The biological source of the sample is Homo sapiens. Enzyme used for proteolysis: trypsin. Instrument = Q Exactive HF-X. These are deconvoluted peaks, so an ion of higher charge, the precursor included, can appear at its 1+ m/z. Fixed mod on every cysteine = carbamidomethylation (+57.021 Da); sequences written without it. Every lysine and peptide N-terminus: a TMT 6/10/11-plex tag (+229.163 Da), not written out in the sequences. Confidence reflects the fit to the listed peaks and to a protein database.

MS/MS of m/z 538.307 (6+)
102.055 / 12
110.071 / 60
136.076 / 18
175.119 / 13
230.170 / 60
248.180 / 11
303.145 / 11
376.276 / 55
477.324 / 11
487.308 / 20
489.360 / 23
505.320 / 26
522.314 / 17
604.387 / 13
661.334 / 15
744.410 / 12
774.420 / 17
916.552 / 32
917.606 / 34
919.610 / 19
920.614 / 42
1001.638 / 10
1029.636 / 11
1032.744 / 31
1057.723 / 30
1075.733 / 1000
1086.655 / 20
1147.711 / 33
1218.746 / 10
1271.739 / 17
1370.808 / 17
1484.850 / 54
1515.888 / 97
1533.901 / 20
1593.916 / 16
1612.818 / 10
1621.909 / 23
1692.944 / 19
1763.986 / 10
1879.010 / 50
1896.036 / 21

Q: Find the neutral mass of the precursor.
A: Result 3223.798 Da; calc: (m/z − 1.00728) × 6.

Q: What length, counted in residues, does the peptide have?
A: Residue count: 22.

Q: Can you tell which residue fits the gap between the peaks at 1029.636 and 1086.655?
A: A gap of 57.019 fits glycine (G), residue mass 57.021.

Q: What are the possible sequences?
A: EAEKLGQGVNHAADQAGKEVEK
Probability: 0.99
Close rivals: none

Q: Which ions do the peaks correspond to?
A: immonium E at 102.055, immonium H at 110.071, intact tag at 230.170, y1 at 376.276, y2-H2O at 487.308, y2 at 505.320, y3 at 604.387, b4 at 916.552, a5 at 1001.638, b5 at 1029.636, b6 at 1086.655, y6 at 1147.711, y7 at 1218.746, b8 at 1271.739, b9 at 1370.808, b10 at 1484.850, a11 at 1593.916, b11 at 1621.909, b12 at 1692.944, b13 at 1763.986, b14 at 1879.010